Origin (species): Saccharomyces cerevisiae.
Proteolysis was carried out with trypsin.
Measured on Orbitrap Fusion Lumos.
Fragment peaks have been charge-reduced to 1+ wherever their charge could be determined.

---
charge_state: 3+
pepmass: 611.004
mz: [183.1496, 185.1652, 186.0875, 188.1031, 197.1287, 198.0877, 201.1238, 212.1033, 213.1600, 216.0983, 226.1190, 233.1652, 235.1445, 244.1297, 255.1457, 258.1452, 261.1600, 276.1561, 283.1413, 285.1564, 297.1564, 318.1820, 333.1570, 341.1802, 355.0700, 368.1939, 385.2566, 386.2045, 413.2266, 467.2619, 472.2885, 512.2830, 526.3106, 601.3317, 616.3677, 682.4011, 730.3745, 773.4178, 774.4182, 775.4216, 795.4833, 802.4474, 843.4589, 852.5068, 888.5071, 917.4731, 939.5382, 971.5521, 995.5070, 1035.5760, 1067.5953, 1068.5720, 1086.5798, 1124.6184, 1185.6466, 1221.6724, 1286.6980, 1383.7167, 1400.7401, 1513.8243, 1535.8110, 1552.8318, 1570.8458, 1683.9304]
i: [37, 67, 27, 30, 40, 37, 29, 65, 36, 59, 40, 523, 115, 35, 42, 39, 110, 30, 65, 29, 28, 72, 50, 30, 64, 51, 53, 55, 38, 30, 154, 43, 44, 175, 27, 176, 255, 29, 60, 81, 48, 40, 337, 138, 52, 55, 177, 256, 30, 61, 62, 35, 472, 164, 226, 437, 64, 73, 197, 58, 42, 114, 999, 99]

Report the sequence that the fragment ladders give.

The precursor ion at m/z 611.004 carries charge 3+, so its neutral mass is 1829.990 Da.

The y series goes from the C-terminus, and its starting value is water plus a proton (19.018):
y? 385.2566: +366.2388 = residues not identified by this step
y? 472.2885: +87.0319 = S
y? 601.3317: +129.0432 = E
y? 730.3745: +129.0428 = E
y? 843.4589: +113.0844 = L/I
y? 971.5521: +128.0932 = K
y? 1086.5798: +115.0277 = D
y? 1185.6466: +99.0668 = V
y? 1286.6980: +101.0514 = T
y? 1400.7401: +114.0421 = N
y? 1513.8243: +113.0842 = L/I
y? 1570.8458: +57.0215 = G
y? 1683.9304: +113.0846 = L/I
Step from the last y ion to MH+: 147.07 = F

b series (read from the N-terminus; start 1.007, a proton):
b2 261.1600: +260.1527 = possibly F + L/I (order not shown)
b3 318.1820: +57.0220 = G

From these steps alone: FLGLNTVDKLEES{366.2388}. Each L may be isoleucine.

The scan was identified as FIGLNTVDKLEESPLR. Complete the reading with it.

Gap 366.2388 -> PLR (366.238)
Its calculated mass is 1829.989 Da, and the precursor gives 1829.990.

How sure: very strong, 99%
What each peak is: y14 = 1570.8458, a2 = 233.1652, y9 = 1086.5798, y7 = 843.4589, y8 = 971.5521, y6 = 730.3745, y10 = 1185.6466, y12 = 1400.7401, y5 = 601.3317, y4 = 472.2885, y14-18 = 1552.8318, b2 = 261.1600, y15 = 1683.9304, y12-17 = 1383.7167, b3 = 318.1820, y11 = 1286.6980, internal NT = 216.0983, y13 = 1513.8243, internal GLNT = 386.2045, y3 = 385.2566, y7-18^2 = 413.2266, internal NT-18 = 198.0877, y9-18 = 1068.5720, internal DK = 244.1297, internal NT-28 = 188.1031, internal GLN = 285.1564, internal TV = 201.1238